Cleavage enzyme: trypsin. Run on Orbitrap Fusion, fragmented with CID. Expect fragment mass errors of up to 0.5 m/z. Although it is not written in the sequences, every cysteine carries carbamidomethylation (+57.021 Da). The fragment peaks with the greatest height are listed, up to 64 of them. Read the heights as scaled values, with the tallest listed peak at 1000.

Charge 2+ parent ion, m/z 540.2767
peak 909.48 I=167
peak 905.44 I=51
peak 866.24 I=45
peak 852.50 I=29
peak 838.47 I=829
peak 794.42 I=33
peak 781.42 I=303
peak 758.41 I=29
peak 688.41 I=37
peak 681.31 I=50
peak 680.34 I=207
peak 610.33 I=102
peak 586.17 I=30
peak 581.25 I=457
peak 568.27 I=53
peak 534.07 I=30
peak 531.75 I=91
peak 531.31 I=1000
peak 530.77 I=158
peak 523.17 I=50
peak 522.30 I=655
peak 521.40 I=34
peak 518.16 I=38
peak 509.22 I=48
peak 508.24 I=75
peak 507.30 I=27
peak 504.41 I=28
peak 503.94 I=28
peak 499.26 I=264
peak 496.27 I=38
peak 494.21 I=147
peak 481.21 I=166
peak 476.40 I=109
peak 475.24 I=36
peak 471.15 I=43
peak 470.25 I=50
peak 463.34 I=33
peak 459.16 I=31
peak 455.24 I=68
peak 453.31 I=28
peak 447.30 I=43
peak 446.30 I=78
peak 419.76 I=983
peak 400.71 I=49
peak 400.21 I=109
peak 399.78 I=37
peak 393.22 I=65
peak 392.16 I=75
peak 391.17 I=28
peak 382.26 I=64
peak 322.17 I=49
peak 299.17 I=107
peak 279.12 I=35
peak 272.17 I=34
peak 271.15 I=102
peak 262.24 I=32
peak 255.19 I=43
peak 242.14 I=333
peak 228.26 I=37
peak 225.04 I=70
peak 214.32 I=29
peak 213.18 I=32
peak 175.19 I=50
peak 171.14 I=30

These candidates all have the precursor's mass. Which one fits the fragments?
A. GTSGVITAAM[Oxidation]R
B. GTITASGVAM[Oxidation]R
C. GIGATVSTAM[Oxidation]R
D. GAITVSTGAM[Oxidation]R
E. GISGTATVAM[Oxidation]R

Best fit: C
Ion types: b and y; matched: 5 for A, 7 for B, 19 for C, 9 for D and 8 for E.

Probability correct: 0.98
Peak assignments: 531.31 is precursor-H2O++, 581.25 is y5, 781.42 is y7, 499.26 is b6, 680.34 is y6, 909.48 is y9, 481.21 is b6-H2O, 494.21 is y4, 400.21 is b5, 299.17 is b4, 271.15 is a4, 455.24 is y9++, 393.22 is y3, 382.26 is b5-H2O, 568.27 is b7-H2O, 905.44 is b10, 681.31 is y6 isotope, 175.19 is y1, 322.17 is y2, 228.26 is b3, 171.14 is b2, 758.41 is b9, 852.50 is y8, 391.17 is y7++